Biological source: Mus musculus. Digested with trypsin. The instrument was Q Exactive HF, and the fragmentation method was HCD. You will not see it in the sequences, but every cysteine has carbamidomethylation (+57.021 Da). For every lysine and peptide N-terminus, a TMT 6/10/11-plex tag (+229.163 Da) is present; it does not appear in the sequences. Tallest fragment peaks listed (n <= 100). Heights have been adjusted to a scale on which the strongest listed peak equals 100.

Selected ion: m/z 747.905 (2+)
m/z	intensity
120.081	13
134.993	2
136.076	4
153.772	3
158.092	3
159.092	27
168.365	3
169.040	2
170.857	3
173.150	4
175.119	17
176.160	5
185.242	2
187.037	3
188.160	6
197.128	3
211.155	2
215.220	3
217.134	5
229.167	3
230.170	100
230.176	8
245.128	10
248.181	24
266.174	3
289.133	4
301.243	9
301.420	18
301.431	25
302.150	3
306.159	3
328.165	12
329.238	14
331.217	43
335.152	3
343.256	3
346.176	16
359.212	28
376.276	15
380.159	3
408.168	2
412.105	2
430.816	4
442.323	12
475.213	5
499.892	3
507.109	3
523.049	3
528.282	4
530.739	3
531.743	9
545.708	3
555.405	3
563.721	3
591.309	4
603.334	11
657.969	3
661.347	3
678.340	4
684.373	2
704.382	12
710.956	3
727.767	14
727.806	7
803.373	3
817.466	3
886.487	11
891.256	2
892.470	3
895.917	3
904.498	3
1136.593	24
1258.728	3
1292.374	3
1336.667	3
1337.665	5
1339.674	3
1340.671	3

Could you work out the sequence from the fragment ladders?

The precursor ion (m/z 747.905, charge 2+) has a neutral mass of 1493.795 Da.

y series, read from the C-terminus, beginning at water plus a proton (19.018):
y1 175.119: +156.101 = R
y2 306.159: +131.040 = M
y4 591.309: +285.150 = a gap, perhaps E + R, or V + W
y5 678.340: +87.031 = S
y7 892.470: +214.130 = a gap, perhaps L/I + T
y9 1136.593: +244.123 = a gap, perhaps F + P, or L/I + M
The last y ion falls 358.21 short of MH+, which corresponds to E with the terminal +229.16

b series from the N-terminal end, starting value H+ (1.007):
b1 359.212: +358.205 = E with the terminal +229.16
b3 603.334: +244.122 = a gap, perhaps F + P, or L/I + M
b4 704.382: +101.048 = T
b5 817.466: +113.084 = L/I
b6 904.498: +87.032 = S

From these steps alone: E[244.122]TLS[285.150]MR. L stands for leucine or isoleucine, which have the same mass.

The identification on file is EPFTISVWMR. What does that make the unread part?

244.122 Da is PF, whose residues add up to 244.121.
285.150 Da is VW, whose residues add up to 285.148.
Peptide mass: 1493.790 Da (calculated).

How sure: 0.99
Interpreted peaks: intact tag 230.170, a1 331.217, b1 359.212, Imm-W 159.092, y9 1136.593, y1 175.119, int. PFT 346.176, Imm-F 120.081, b4 704.382, int. PFT-H2O 328.165, b3 603.334, b6-H2O 886.487, y3-NH3 475.213, y2-NH3 289.133, y5 678.340, y4 591.309, b6 904.498, y1-NH3 158.092, y7 892.470, b5 817.466, y2 306.159